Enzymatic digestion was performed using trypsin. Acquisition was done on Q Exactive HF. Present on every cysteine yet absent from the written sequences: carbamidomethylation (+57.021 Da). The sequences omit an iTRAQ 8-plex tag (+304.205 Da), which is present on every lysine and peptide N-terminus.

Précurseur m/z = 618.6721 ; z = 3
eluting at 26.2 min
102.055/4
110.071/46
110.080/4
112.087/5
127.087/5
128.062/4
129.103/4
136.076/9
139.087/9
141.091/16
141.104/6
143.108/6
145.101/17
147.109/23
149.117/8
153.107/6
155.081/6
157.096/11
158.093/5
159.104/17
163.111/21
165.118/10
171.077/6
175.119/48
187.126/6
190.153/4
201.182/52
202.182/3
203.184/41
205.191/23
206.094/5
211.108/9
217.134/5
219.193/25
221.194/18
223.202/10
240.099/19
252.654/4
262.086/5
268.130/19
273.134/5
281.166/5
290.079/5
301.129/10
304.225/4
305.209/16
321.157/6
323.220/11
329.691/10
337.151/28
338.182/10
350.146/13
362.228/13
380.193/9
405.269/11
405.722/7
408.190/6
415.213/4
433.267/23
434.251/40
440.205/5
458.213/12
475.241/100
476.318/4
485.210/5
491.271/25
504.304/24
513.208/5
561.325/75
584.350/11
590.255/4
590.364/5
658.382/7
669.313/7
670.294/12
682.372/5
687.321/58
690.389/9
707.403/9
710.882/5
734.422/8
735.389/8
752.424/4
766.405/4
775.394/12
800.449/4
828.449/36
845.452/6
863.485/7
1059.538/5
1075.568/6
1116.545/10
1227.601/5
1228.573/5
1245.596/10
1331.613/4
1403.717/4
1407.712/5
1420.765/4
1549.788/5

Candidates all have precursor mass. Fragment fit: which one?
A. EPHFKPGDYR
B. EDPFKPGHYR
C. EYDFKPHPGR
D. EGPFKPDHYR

Answer: D (EGPFKPDHYR). Number of matched b and y ions: 5 for A, 7 for B, 4 for C and 12 for D.

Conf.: confident, 99%
Matched peaks: {"475.241": "y3", "687.321": "y5", "175.119": "y1", "110.071": "imm(H)", "434.251": "b1", "491.271": "b2", "305.209": "whole tag", "350.146": "int PDH", "670.294": "y5-17", "458.213": "y3-17", "584.350": "b5^2", "338.182": "y2", "690.389": "b7^2", "136.076": "imm(Y)", "707.403": "a4", "735.389": "b4", "669.313": "y5-18", "321.157": "y2-17", "682.372": "y8^2", "513.208": "int PDHY", "710.882": "y9^2", "158.093": "y1-17", "112.087": "imm(R-17)", "102.055": "imm(E)", "1403.717": "y9-17", "1420.765": "y9"}